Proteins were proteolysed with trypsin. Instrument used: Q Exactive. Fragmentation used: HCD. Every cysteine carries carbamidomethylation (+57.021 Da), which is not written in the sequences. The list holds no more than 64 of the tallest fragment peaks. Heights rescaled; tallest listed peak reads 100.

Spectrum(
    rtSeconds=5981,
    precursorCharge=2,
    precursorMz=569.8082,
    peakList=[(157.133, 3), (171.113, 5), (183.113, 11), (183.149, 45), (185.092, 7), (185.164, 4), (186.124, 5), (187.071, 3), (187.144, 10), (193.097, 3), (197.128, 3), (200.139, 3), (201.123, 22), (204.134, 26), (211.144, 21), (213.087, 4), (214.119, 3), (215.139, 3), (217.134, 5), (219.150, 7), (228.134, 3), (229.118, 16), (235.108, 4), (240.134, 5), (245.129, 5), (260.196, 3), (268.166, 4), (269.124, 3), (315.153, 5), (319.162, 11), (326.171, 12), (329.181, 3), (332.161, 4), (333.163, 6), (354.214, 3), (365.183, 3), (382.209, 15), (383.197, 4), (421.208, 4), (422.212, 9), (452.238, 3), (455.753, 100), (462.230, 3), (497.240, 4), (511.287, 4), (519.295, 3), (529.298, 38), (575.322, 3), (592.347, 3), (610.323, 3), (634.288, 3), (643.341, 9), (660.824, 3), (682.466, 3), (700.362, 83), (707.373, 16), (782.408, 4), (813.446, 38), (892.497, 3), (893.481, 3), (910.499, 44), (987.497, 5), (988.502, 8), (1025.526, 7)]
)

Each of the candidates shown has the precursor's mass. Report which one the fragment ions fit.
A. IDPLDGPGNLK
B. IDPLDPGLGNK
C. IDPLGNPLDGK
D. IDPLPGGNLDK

C
Matches (b and y ions) = 8 for A, 7 for B, 13 for C and 7 for D.

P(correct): 99%
Peaks accounted for: {"171.113": "internal-LG", "183.149": "internal-PL-CO", "185.092": "internal-DP-CO", "186.124": "y2-H2O", "201.123": "a2", "204.134": "y2", "211.144": "internal-PL", "213.087": "internal-DP", "229.118": "b2", "268.166": "internal-PLG", "269.124": "internal-GNP", "319.162": "y3", "326.171": "b3", "382.209": "internal-PLGN", "455.753": "y9^2", "511.287": "y5-H2O", "529.298": "y5", "592.347": "internal-PLGNPL", "610.323": "b6", "643.341": "y6", "700.362": "y7", "707.373": "b7", "813.446": "y8", "892.497": "y9-H2O", "910.499": "y9", "1025.526": "y10"}